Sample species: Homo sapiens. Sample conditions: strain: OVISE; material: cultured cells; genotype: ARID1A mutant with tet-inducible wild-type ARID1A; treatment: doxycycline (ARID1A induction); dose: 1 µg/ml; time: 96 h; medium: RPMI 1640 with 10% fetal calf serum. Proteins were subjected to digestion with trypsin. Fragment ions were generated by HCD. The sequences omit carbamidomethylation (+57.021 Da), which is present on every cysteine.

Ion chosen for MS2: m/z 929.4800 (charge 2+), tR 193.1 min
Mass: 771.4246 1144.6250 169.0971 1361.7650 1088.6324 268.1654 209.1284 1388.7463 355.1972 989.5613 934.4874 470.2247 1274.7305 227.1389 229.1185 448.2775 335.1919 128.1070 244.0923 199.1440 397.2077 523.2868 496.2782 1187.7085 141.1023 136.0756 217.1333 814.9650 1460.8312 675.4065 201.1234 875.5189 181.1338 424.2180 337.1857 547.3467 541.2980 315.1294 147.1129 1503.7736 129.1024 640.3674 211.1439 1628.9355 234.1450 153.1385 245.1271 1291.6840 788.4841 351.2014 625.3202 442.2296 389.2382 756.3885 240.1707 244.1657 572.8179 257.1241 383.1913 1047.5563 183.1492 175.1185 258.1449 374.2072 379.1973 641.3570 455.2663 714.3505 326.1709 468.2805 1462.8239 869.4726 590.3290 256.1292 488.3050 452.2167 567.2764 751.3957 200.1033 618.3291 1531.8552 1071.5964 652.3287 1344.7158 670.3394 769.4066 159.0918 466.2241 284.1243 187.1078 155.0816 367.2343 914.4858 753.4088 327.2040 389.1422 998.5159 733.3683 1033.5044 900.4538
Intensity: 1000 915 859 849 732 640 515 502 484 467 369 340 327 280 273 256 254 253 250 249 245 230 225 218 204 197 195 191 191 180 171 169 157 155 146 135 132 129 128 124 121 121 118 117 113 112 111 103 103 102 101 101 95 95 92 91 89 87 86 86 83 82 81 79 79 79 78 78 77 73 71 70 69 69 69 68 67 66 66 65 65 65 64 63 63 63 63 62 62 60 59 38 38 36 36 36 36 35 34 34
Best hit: (ac)-LAQDPFPLYPGEVLEK, probability 99%
Mods: acetylation on the N-terminus
Calculated mass: 1856.9560 Da
Precursor mass error: -5.7 ppm
Intensity explained: 41%
Backbone bonds with an ion: 10 of 15
Source protein: Major vault protein (MVP, Q14764)
Taxon: Homo sapiens
Labelled peaks: y1 +K 147.11 | y3 +LE 389.24 | y4 +V 488.31 | y7 +PGE 771.42 | y8 +Y 934.49 | y10 +PL 1144.63 | y10²⁺ 572.82 | y11 +F 1291.68 | y12 +P 1388.75 | y13 +D 1503.77 | b2 +(ac)-LA 227.14 | b3 +Q 355.20 | b4 +D 470.22 | b5 +P 567.28 | b6 +F 714.35 | y1-H2O 129.10 | y2-H2O 258.14 | y7-H2O 753.41 | b2-H2O 209.13 | b3-H2O 337.19 | b4-H2O 452.22 | a1 128.11 | a2 199.14 | a3 327.20 | a4 442.23 | int PGE 284.12 | int AQD 315.13 | int PLY 374.21 | int PGEV 383.19 | int PFPL 455.27 | int PGEVL 496.28 | int PFPLY 618.33 | int PGEVLE 625.32 | Y immonium 136.08